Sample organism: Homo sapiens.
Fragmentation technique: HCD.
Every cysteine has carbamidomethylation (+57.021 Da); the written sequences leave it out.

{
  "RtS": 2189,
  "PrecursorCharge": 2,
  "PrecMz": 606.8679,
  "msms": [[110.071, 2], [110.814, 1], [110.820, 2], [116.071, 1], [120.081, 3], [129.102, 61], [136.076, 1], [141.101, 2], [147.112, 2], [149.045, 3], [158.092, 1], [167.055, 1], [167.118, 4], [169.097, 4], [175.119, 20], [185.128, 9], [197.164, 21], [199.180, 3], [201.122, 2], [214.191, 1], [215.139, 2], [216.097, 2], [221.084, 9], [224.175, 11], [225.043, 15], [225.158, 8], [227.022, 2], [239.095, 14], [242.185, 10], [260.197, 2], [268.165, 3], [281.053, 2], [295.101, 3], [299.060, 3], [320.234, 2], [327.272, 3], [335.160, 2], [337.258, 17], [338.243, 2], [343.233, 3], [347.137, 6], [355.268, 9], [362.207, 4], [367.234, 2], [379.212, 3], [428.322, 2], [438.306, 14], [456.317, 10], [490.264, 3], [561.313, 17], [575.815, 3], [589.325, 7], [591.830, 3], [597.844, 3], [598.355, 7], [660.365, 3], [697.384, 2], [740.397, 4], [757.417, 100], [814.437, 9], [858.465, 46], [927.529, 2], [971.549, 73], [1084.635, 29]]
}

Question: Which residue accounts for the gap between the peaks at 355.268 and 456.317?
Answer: They sit 101.049 apart, and that matches threonine (T) (residue mass 101.048).

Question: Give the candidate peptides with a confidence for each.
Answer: {"KLITPAVVSER": "99%"}

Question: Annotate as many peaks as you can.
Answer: 141.101 internal PA-28; 158.092 y1-17; 169.097 internal PA; 175.119 y1; 214.191 a2; 215.139 internal IT; 224.175 b2-18; 225.158 b2-17; 242.185 b2; 268.165 internal PAV; 327.272 a3; 337.258 b3-18; 338.243 b3-17; 355.268 b3; 367.234 internal PAVV; 379.212 y7(2+); 428.322 a4; 438.306 b4-18; 456.317 b4; 490.264 y4; 589.325 y5; 598.355 parent-17(2+); 660.365 y6; 740.397 y7-17; 757.417 y7; 858.465 y8; 971.549 y9; 1084.635 y10

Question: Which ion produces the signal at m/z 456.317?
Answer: That's b4 at m/z 456.317, in other words the first 4 residues (KLIT), charge 1+.

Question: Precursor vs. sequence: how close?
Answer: The theoretical m/z is 606.8692, which gives an error of -2.1 ppm.

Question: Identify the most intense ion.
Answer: That peak, m/z 757.417, is y7: the last 7 residues (PAVVSER), charge 1+.

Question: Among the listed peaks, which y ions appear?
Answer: y1, y4, y5, y6, y7, y8, y9 and y10.